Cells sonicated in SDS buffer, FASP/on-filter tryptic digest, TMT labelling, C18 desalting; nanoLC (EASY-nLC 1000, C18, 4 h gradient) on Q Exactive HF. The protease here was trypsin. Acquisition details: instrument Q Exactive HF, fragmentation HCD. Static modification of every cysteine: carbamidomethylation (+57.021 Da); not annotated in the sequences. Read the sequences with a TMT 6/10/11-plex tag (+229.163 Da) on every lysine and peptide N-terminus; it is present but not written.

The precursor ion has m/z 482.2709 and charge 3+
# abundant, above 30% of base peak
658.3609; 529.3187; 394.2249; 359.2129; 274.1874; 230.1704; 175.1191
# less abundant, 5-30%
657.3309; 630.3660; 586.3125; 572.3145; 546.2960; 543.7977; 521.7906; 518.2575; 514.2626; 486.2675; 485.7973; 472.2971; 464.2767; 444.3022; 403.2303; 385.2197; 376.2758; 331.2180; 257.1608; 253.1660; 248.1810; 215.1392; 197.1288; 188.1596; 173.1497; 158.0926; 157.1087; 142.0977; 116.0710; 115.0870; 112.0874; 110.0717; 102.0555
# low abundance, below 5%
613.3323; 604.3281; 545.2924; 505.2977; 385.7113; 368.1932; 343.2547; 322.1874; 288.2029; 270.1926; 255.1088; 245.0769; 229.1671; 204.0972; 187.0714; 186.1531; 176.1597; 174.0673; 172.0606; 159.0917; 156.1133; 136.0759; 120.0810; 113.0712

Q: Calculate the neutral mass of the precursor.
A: 1443.791 Da, where the mass equals 3 times (m/z − 1.00728).

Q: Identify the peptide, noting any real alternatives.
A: EIGEIRDEVR - secure, 99%

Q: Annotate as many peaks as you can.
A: 175.12 is y1 | 274.19 is y2 | 230.17 is tag ion | 359.21 is b1 | 394.22 is y6(2+) | 658.36 is b4 | 529.32 is b3 | 158.09 is y1-NH3 | 331.22 is a1 | 630.37 is a4 | 472.30 is b2 | 385.22 is y3-H2O | 403.23 is y3 | 518.26 is y4 | 521.79 is b7(2+) | 514.26 is internal EIRD | 112.09 is imm R-NH3 | 586.31 is b8(2+) | 102.06 is imm E | 464.28 is b6(2+) | 257.16 is y2-NH3 | 444.30 is a2 | 657.33 is y5-NH3 | 543.80 is y9(2+) | 157.11 is y1-H2O | 187.07 is internal GE | 270.19 is internal IR | 245.08 is internal DE | 385.71 is y6-NH3(2+)

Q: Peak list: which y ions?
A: y1, y2, y3, y4, y6 and y9.